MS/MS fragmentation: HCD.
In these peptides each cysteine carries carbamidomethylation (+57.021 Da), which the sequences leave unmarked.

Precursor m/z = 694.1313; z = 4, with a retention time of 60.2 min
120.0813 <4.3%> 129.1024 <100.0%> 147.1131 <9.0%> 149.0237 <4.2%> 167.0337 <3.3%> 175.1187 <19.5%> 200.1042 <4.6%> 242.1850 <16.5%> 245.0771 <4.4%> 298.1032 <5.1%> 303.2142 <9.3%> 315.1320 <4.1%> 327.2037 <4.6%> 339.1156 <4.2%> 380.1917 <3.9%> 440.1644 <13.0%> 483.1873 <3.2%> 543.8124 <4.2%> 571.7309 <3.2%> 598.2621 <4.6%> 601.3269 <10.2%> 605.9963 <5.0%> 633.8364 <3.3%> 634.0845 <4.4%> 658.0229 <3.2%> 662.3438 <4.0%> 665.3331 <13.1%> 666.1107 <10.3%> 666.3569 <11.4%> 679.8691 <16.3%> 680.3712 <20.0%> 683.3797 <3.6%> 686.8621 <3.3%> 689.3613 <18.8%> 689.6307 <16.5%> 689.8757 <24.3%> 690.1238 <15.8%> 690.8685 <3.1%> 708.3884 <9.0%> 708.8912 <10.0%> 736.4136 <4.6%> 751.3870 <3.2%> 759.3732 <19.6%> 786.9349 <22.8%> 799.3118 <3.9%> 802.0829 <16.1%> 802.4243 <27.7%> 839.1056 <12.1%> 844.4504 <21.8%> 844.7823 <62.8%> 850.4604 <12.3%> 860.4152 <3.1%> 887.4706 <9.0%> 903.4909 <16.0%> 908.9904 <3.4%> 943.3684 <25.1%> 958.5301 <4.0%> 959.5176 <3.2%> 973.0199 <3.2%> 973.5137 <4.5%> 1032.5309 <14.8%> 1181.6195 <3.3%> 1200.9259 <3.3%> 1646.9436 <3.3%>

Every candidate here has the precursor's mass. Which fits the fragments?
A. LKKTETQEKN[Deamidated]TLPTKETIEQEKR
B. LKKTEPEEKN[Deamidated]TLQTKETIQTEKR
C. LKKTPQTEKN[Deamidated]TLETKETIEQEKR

A
Matched b and y ions by option: 20 for A, 6 for B and 10 for C.

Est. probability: 99%
Annotation:
844.7823  y_21³⁺
802.4243  y_20³⁺ 13C
689.8757  precursor-NH3⁴⁺
786.9349  y_13²⁺
844.4504  y_14²⁺
680.3712  y_11²⁺ 13C
175.1187  y_1
689.3613  y_5
242.1850  b_2
689.6307  precursor-H2O⁴⁺
679.8691  y_11²⁺
802.0829  y_20³⁺
903.4909  y_7
690.1238  precursor-NH3⁴⁺ 13C
1032.5309  y_8
601.3269  b_10²⁺
708.8912  b_12²⁺ 13C
303.2142  y_2
708.3884  b_12²⁺
887.4706  y_22³⁺
605.9963  y_15³⁺
736.4136  y_12²⁺
327.2037  int PTK
973.5137  y_16²⁺ 13C
634.0845  y_21⁴⁺ 13C
543.8124  b_9²⁺
958.5301  b_8
633.8364  y_21⁴⁺
973.0199  y_16²⁺
658.0229  b_17³⁺